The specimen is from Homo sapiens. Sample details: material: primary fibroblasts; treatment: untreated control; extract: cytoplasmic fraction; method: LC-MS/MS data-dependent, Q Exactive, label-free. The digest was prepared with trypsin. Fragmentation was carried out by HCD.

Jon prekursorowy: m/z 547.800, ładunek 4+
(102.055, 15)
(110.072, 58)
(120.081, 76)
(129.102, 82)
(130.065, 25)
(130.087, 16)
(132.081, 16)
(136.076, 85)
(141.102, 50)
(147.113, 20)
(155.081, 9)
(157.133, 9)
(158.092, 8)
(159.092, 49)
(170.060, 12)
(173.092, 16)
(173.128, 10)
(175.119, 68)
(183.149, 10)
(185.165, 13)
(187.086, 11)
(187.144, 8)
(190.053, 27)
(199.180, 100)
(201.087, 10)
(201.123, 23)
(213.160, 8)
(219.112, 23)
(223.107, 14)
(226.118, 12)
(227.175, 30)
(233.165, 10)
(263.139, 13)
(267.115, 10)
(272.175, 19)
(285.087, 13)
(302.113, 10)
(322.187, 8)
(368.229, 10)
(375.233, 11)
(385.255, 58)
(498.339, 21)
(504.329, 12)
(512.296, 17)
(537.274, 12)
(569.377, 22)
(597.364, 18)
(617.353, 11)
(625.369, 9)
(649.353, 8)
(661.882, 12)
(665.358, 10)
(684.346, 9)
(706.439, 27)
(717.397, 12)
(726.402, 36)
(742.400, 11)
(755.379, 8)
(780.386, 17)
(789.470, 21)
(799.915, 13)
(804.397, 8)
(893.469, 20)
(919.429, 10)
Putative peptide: LIIWDSYTTNKM[Oxidation]HAIPLR
Probability: 90%
Formula: C100H158N26O27S
Monoisotopic mass: 2187.1510 Da
Cleavages seen: 7 of 17
Source protein: Guanine nucleotide-binding protein subunit beta-4 (GNB4, Q9HAV0)
Location: 79-96
Precursor neutral mass: 2187.171 Da
Order taken from the database: I3-Y7, T8-M12, P16-L17
Assigned peaks: {"175.119": "y1", "385.255": "y3", "498.339": "y4", "569.377": "y5", "706.439": "y6", "649.353": "y11 2+", "227.175": "b2", "158.092": "y1-NH3", "368.229": "y3-NH3", "789.470": "y7-CH4SO", "617.353": "y11-CH4SO 2+", "199.180": "a2", "322.187": "internal HAI", "110.072": "imm H", "136.076": "imm Y", "159.092": "imm W"}